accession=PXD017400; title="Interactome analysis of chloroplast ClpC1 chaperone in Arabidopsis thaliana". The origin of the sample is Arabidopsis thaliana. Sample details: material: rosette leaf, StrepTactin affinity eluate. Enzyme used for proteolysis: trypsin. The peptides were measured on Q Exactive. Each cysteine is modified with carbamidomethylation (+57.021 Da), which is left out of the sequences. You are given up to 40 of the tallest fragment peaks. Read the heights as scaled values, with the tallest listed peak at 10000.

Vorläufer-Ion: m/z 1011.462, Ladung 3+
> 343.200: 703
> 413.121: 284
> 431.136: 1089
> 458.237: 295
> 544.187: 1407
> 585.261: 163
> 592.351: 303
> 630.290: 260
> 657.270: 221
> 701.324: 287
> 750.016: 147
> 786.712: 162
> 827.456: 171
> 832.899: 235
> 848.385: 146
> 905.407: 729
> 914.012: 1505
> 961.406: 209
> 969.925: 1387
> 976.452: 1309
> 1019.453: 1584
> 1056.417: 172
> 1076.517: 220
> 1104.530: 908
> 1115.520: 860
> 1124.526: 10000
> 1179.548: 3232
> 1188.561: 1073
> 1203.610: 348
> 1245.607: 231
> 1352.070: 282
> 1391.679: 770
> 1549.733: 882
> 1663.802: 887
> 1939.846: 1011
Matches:
1. [Acetyl]-AEADDIQPIVCDNGTGMVKAGFAGDDAPR	99%
Modified residues: acetylation on the N-terminus; Molecular formula: C126H198N36O47S2; Intensity explained: 81%; Bonds covered: 16 of 28; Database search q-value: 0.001; Neutral mass: 3031.364 Da
Fragment assignments: 1124.526 [y22^2] | 1179.548 [y23-H2O^2] | 1019.453 [y20^2] | 544.187 [b5] | 969.925 [y19^2] | 976.452 [y10] | 1188.561 [y23^2] | 1104.530 [y11] | 1663.802 [y17] | 1549.733 [y16] | 1115.520 [y22-H2O^2] | 1391.679 [y14] | 905.407 [y9] | 1203.610 [y12] | 458.237 [y4] | 701.324 [y7] | 630.290 [y6] | 657.270 [b6] | 1076.517 [b10-H2O] | 961.406 [y19-NH3^2] | 848.385 [y8]